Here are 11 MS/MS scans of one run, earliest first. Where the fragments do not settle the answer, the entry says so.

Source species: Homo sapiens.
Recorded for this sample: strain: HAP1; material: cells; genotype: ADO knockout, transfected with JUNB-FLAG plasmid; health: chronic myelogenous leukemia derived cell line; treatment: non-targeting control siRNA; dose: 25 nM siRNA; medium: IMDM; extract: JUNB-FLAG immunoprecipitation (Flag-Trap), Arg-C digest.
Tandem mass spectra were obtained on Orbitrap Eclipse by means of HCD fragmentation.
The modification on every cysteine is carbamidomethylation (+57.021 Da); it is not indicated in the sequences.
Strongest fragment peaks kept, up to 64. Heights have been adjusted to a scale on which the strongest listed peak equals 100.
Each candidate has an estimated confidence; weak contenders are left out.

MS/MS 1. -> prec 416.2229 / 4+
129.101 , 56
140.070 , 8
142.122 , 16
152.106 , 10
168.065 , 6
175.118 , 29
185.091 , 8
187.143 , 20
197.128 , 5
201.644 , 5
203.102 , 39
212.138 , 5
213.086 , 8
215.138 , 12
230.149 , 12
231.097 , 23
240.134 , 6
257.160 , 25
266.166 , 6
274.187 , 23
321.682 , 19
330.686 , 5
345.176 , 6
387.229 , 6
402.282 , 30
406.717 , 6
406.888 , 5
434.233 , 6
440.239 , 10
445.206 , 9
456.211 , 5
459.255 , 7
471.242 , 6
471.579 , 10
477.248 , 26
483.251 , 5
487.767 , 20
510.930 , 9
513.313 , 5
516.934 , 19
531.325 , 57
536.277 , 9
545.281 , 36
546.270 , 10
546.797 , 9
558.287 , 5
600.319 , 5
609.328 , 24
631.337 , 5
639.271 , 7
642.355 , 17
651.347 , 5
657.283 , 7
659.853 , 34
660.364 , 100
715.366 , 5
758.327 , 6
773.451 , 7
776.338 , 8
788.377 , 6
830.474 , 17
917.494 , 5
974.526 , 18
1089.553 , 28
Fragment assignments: 175.118 -> y1+, 274.187 -> y2+, 402.282 -> y3+, 201.644 -> y3++, 531.325 -> y4+, 266.166 -> y4++, 660.364 -> y5+, 330.686 -> y5++, 773.451 -> y6+, 387.229 -> y6++, 830.474 -> y7+, 459.255 -> y8++, 974.526 -> y9+, 487.767 -> y9++, 1089.553 -> y10+, 545.281 -> y10++, 609.328 -> y11++, 659.853 -> y12++, 440.239 -> y12+++, 483.251 -> y13+++, 516.934 -> y14+++, 215.138 -> b2+, 257.160 -> y2-NH3+, 513.313 -> y4-H2O+, 642.355 -> y5-H2O+, 321.682 -> y5-H2O++, 536.277 -> y10-H2O++, 600.319 -> y11-H2O++, 715.366 -> y13-H2O++, 197.128 -> b2-H2O+, 187.143 -> a2+, 203.102 -> TE-CO internal, 212.138 -> TK-H2O internal, 213.086 -> TE-H2O internal, 230.149 -> TK internal, 231.097 -> TE internal, 345.176 -> TKD internal
Possible peptides:
* LTETKDGSGLEEKVR	almost certain
Order not shown by the fragments: none

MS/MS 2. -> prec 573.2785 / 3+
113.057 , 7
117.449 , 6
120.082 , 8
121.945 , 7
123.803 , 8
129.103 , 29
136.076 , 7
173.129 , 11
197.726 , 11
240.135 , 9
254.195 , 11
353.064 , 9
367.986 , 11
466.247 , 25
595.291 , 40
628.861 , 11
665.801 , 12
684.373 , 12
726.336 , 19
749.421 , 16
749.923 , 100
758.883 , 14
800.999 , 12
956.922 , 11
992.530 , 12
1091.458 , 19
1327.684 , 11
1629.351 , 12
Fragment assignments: 466.247 -> y4+, 595.291 -> y5+, 726.336 -> y6+, 1091.458 -> y9+, 665.801 -> y11-NH3++, 240.135 -> b2-H2O+, 136.076 -> imm(Y)
Possible peptides:
* KELQKSDYMEYAGR	highly likely
Order not shown by the fragments: K1-K5, S6-Y8, Y11-R14

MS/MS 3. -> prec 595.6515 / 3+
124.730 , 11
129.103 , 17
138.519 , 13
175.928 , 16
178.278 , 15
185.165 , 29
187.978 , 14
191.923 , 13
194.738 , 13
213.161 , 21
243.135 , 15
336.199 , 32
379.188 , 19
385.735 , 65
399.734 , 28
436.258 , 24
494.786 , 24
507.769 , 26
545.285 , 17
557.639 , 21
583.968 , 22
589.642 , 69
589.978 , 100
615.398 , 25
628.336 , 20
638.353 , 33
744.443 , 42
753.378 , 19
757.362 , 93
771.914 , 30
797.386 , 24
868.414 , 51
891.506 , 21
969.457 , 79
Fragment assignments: 615.398 -> y5+, 744.443 -> y6+, 891.506 -> y7+, 494.786 -> y8++, 557.639 -> y15+++, 589.978 -> precursor-NH3+++
Possible peptides:
* GGPAKANSNPFEVKVNR	highly likely
Order not shown by the fragments: P3-N9, V13-R17

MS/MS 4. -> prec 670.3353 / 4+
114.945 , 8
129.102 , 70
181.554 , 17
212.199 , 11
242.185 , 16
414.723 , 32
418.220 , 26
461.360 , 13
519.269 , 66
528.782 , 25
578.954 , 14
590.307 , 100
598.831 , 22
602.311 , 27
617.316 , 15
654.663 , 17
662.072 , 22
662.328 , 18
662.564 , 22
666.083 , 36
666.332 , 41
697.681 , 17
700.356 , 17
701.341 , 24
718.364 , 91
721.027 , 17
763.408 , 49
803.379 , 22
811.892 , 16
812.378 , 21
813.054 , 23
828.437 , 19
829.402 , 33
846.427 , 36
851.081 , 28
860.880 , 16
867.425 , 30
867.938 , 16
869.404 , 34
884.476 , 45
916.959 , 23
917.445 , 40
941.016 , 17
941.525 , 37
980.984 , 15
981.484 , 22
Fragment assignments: 418.220 -> y3+, 519.269 -> y4+, 590.307 -> y5+, 718.364 -> y6+, 846.427 -> y7+, 811.892 -> y15++, 869.404 -> y16++, 813.054 -> y22+++, 242.185 -> b2+, 828.437 -> b7+, 414.723 -> b7++, 941.525 -> b8+, 528.782 -> b9++, 666.332 -> b12++, 867.425 -> b16++, 916.959 -> b17++, 980.984 -> b18++, 700.356 -> y6-H2O+, 701.341 -> y6-NH3+, 829.402 -> y7-NH3+, 803.379 -> y15-NH3++, 860.880 -> y16-NH3++, 917.445 -> y17-NH3++, 666.083 -> precursor-NH3++++, 981.484 -> b18++ isotope
Possible peptides:
* KLVDKEDIDTSSKGGCVQQATGWR	highly likely
Order not shown by the fragments: K1-L2, V3-D7, T10-S12, K13-C16, G22-R24

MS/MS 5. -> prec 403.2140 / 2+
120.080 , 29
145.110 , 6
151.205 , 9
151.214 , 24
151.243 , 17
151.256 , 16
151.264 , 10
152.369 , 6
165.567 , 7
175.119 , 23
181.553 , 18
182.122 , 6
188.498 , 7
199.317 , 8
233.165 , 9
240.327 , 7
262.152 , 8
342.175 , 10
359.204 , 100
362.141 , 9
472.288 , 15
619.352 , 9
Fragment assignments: 175.119 -> y1+, 262.152 -> y2+, 359.204 -> y3+, 472.288 -> y4+, 619.352 -> y5+, 342.175 -> y3-NH3+, 120.080 -> imm(F)
Possible peptides:
* EGFLPSR	highly likely
* ADFLPSR	less likely
Order not shown by the fragments: E1-G2

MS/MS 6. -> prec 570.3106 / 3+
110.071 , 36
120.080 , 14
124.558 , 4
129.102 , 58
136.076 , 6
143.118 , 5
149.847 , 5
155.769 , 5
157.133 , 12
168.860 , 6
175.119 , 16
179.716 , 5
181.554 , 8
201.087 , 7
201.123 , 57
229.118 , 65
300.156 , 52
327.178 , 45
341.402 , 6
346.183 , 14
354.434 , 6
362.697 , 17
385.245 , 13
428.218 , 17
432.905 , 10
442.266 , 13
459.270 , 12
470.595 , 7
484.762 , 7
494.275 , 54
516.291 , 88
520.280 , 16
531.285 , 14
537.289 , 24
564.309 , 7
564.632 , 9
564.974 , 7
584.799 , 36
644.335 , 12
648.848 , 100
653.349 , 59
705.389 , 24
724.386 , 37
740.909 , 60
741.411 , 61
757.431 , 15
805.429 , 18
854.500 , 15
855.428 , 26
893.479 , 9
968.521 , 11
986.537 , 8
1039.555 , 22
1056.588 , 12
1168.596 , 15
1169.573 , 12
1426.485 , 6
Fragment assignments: 175.119 -> y1+, 346.183 -> y3+, 459.270 -> y4+, 516.291 -> y5+, 653.349 -> y6+, 327.178 -> y6++, 724.386 -> y7+, 362.697 -> y7++, 855.428 -> y8+, 428.218 -> y8++, 968.521 -> y9+, 484.762 -> y9++, 1039.555 -> y10+, 520.280 -> y10++, 1168.596 -> y11+, 584.799 -> y11++, 648.848 -> y12++, 705.389 -> y13++, 470.595 -> y13+++, 740.909 -> y14++, 494.275 -> y14+++, 805.429 -> y15++, 537.289 -> y15+++, 229.118 -> b2+, 300.156 -> b3+, 741.411 -> b7+, 854.500 -> b8+, 1056.588 -> b10+, 201.123 -> a2+, 564.309 -> precursor-H2O+++, 564.632 -> precursor-NH3+++, 201.087 -> EA internal, 442.266 -> EAIK internal, 110.071 -> imm(H)
Possible peptides:
* VEAIKEALMAHGLGNR	almost certain
Order not shown by the fragments: G14-N15

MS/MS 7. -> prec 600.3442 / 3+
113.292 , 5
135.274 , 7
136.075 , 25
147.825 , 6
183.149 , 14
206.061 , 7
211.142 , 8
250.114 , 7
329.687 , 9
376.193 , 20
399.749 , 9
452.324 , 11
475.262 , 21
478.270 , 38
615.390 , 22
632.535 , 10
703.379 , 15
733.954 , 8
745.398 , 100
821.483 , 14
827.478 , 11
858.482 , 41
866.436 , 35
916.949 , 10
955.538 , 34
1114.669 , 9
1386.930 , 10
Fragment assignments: 745.398 -> y7+, 858.482 -> y8+, 955.538 -> y9+, 478.270 -> y9++, 827.478 -> b7-NH3+, 183.149 -> PL-CO internal, 211.142 -> PL internal, 452.324 -> PKLL internal, 615.390 -> PKLLY internal, 136.075 -> imm(Y)
Possible peptides:
* QTPKLLYPLGGQTNLR	about even

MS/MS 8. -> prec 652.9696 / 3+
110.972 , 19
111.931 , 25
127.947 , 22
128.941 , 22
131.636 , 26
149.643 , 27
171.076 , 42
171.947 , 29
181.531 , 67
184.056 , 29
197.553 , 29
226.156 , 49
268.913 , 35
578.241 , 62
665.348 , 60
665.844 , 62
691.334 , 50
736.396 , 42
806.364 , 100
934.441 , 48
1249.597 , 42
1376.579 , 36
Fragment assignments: 578.241 -> y4+, 691.334 -> y5+, 806.364 -> y6+, 665.348 -> y11++, 665.844 -> y11++ isotope
Possible peptides:
* ESTM(+15.99)YPKAVQDLCGWR	highly likely
Order not shown by the fragments: E1-Y5, P6-Q10, C13-R16

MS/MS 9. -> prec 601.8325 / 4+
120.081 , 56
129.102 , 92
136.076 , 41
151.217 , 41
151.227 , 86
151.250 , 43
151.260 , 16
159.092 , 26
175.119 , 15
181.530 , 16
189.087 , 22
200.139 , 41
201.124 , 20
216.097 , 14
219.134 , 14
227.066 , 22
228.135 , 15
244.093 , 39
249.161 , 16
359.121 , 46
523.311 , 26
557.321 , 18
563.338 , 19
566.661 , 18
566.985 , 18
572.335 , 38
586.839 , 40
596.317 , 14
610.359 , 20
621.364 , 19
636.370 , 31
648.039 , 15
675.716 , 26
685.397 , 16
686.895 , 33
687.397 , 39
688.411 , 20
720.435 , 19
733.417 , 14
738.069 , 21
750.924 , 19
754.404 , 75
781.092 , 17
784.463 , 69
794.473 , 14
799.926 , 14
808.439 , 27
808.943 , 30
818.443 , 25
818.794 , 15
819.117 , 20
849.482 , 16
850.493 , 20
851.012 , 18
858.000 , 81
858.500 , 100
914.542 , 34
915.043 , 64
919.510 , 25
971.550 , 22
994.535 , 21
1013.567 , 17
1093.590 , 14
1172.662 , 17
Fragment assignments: 219.134 -> y2+, 200.139 -> b2+, 685.397 -> b7+, 720.435 -> b14++, 784.463 -> b15++, 523.311 -> b15+++, 858.000 -> b16++, 572.335 -> b16+++, 914.542 -> b17++, 971.550 -> b18++, 648.039 -> b18+++, 1093.590 -> b20++, 201.124 -> y2-H2O+, 849.482 -> b16-NH3++, 359.121 -> NED internal, 120.081 -> imm(F), 858.500 -> b16++ isotope, 915.043 -> b17++ isotope
Possible peptides:
* AKTAALEKSKLNLAQFLNEDLS	highly likely
Order not shown by the fragments: A1-K2, T3-E7, K8-A14, E19-D20, L21-S22

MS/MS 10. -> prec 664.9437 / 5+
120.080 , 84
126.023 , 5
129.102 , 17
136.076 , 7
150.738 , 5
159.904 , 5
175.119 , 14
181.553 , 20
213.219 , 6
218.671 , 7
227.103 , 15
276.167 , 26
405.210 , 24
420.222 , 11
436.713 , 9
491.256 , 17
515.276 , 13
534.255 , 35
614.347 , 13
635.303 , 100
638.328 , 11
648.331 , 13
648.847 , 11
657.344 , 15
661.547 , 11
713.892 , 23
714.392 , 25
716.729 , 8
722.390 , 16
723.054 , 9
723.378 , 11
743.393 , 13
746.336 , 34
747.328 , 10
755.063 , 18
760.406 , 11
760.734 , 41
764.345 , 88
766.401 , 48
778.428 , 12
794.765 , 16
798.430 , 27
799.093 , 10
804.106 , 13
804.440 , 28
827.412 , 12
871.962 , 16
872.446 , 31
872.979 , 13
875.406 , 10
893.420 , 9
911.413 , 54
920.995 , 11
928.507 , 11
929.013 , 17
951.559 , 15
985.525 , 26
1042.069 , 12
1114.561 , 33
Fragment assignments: 175.119 -> y1+, 276.167 -> y2+, 405.210 -> y3+, 534.255 -> y4+, 635.303 -> y5+, 764.345 -> y6+, 911.413 -> y7+, 515.276 -> b4+, 614.347 -> b5+, 743.393 -> b6+, 872.446 -> b7+, 436.713 -> b7++, 985.525 -> b8+, 1114.561 -> b9+, 657.344 -> b11++, 713.892 -> b12++, 871.962 -> b15++, 928.507 -> b16++, 766.401 -> b20+++, 804.106 -> b21+++, 746.336 -> y6-H2O+, 747.328 -> y6-NH3+, 648.331 -> b11-H2O++, 648.847 -> b11-NH3++, 661.547 -> precursor-NH3^5, 227.103 -> PE internal, 120.080 -> imm(F), 714.392 -> b12++ isotope, 804.440 -> b21+++ isotope, 929.013 -> b16++ isotope
Possible peptides:
* RINMVEELEKALGMKLPETNLFETEETR	almost certain
Order not shown by the fragments: R1-M4, K10-A11, G13-K15, P17-N20

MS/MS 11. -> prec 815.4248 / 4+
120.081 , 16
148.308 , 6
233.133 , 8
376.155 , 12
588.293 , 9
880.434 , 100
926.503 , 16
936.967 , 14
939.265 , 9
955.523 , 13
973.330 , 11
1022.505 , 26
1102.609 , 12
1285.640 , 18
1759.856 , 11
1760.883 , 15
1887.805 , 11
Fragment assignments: 926.503 -> y7+, 1285.640 -> y10+, 1759.856 -> y14+, 880.434 -> y14++, 936.967 -> y15++, 1022.505 -> y17++, 955.523 -> b9+, 1102.609 -> b10+, 120.081 -> imm(F)
Possible peptides:
* LPKSPPYTAFLGNLPYDVTEESIKEFFR	highly likely
Order not shown by the fragments: L1-A9, G12-N13, P15-V18, T19-E21, S22-R28